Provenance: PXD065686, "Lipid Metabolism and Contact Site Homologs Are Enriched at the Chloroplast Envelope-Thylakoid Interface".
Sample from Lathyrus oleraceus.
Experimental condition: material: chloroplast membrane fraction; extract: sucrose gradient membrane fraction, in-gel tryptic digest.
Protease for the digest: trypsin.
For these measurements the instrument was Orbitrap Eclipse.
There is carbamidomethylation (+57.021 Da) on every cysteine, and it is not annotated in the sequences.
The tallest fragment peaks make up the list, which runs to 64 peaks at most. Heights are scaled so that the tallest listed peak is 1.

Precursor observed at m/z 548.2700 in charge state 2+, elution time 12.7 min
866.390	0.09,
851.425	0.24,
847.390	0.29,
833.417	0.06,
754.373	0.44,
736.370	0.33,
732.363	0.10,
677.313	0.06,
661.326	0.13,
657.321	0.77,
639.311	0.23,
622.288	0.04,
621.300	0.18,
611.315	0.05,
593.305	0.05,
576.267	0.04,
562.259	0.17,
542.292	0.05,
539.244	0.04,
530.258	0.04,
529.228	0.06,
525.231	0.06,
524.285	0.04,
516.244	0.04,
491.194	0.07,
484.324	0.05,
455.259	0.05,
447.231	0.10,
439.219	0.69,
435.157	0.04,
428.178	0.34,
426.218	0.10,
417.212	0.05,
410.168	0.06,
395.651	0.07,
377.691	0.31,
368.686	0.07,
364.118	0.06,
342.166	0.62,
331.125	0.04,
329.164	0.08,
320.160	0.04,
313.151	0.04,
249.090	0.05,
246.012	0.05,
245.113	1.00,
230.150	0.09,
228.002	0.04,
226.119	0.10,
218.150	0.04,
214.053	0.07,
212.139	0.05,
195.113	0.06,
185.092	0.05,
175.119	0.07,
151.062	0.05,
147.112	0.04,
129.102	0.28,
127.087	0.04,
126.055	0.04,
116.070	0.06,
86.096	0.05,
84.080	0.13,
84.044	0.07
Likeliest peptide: KTPQSDPPPE
Assignment confidence: high, 99%
PTMs: none; Molecular formula: C47H74N12O18; Matched intensity: 70%; Protein match: Lipocalin/cytosolic fatty-acid binding domain-containing protein (KIW84_040232, A0A9D4X6Z1); Residues: 161-170; Taxon: Pisum sativum; Measured neutral mass: 1094.525 Da; Specificity: one end was not made by the enzyme; Order taken from the database: K1-T2, P3-Q4, P9-E10
Explained peaks: 84.044 immonium E-18, 84.080 immonium K-17, 195.113 internal PP, 212.139 b2-18, 226.119 internal PQ, 230.150 b2, 245.113 y2, 313.151 internal PQS, 320.160 b6-18^2, 329.164 b6^2, 331.125 internal QSD, 342.166 y3, 368.686 b7-18^2, 377.691 b7^2, 417.212 b8-18^2, 426.218 b8^2, 428.178 internal PQSD, 439.219 y4, 455.259 b4, 524.285 b5-18, 525.231 internal PQSDP, 542.292 b5, 622.288 internal PQSDPP, 639.311 b6-18, 657.321 b6, 736.370 b7-18, 754.373 b7, 833.417 b8-18, 851.425 b8, 866.390 y8